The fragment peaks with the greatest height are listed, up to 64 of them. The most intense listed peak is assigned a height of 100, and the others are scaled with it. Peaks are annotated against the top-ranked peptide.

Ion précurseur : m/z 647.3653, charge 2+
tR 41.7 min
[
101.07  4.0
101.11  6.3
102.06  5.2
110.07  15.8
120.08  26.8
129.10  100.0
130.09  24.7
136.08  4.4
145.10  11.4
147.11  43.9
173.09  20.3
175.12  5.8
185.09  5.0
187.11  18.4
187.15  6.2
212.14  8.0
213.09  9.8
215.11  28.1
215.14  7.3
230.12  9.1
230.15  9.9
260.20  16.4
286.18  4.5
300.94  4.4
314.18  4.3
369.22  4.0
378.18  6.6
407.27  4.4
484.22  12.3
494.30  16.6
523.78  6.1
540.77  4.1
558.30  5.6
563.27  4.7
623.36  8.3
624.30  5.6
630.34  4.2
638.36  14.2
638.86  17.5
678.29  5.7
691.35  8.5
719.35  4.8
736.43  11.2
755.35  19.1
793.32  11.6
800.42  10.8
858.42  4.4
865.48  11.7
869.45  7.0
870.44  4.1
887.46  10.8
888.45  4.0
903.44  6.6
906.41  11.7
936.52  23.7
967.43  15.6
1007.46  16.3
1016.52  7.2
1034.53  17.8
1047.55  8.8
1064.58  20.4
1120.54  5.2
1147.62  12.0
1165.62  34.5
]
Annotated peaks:
| m/z | ion |
|---|---|
| 147.11 | y1 |
| 260.20 | y2 |
| 407.27 | y3 |
| 494.30 | y4 |
| 736.43 | y6 |
| 865.48 | y7 |
| 936.52 | y8 |
| 1064.58 | y9 |
| 1165.62 | y10 |
| 230.15 | b2 |
| 558.30 | b5 |
| 800.42 | b7 |
| 887.46 | b8 |
| 1034.53 | b9 |
| 1147.62 | b10 |
| 129.10 | y1-H2O |
| 130.09 | y1-NH3 |
| 1047.55 | y9-NH3 |
| 523.78 | y9-H2O 2+ |
| 212.14 | b2-H2O |
| 869.45 | b8-H2O |
| 870.44 | b8-NH3 |
| 1016.52 | b9-H2O |
| 101.11 | a1 |
| 638.36 | p-H2O 2+ |
| 638.86 | p-NH3 2+ |
| 230.12 | TQ internal |
| 101.07 | imm. Q |
| 102.06 | imm. E |
| 120.08 | imm. F |
Candidate sequences:
- KTQAEIESFIK (99%)
Modified residues: none
Formula: C58H96N14O19
Calculated monoisotopic mass: 1292.6976 Da
Protein: Thioredoxin family protein (RAK27_15660, A0AAW9JU58)
Location: 91-101
Organism: Carnobacterium maltaromaticum

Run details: Sample conditions: material: bacterial cells; medium: meat simulation medium; time: exponential growth phase. Proteins were digested with trypsin. Acquisition details: instrument Q Exactive HF-X, fragmentation HCD.